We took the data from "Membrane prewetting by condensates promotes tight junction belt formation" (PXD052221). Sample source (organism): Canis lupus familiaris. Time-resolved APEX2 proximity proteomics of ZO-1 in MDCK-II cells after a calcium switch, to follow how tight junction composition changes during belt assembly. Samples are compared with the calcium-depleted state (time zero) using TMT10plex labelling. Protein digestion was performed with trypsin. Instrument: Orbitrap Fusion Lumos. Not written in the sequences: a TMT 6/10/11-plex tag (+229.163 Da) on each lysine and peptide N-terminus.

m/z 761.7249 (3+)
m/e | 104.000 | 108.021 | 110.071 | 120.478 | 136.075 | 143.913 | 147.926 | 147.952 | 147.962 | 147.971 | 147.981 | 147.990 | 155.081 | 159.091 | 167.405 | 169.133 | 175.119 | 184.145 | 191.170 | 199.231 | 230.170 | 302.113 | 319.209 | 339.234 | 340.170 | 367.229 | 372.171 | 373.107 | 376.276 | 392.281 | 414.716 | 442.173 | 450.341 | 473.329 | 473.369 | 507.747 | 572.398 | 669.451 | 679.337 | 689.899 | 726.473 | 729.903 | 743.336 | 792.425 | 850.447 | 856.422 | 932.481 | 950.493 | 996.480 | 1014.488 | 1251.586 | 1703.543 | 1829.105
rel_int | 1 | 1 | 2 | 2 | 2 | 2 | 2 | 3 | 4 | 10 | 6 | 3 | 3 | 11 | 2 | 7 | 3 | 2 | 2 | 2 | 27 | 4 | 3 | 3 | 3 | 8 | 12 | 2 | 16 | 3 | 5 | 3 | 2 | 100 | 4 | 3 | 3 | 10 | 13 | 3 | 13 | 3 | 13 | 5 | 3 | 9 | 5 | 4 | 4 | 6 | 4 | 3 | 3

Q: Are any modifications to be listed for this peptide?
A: Reportable modification: yes; oxidation on M3.

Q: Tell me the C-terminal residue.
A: It is lysine (K).

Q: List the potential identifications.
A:
- HNM[Oxidation]DIGTWDNQGPVPK (99%)

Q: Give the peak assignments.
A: 376.276 [y1], 473.329 [y2], 572.398 [y3], 669.451 [y4], 726.473 [y5], 367.229 [b1], 743.336 [b4], 372.171 [b4^2], 856.422 [b5], 1014.488 [b7], 507.747 [b7^2], 679.337 [b4-64], 792.425 [b5-64], 950.493 [b7-64], 996.480 [b7-18], 339.234 [a1], 155.081 [int(GP)], 302.113 [int(WD)], 110.071 [H immonium], 159.091 [W immonium], 230.170 [intact tag]

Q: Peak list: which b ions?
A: b1, b4, b5 and b7.

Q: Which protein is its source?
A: YTH domain-containing family protein (YTHDF1, A0A8C0RR88), residues 267 to 282; it is shared, with other genes numbering 1.

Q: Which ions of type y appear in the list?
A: y1, y2, y3, y4 and y5.

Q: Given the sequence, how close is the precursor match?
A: theoretical_mz=761.7246; error=+0.4 ppm.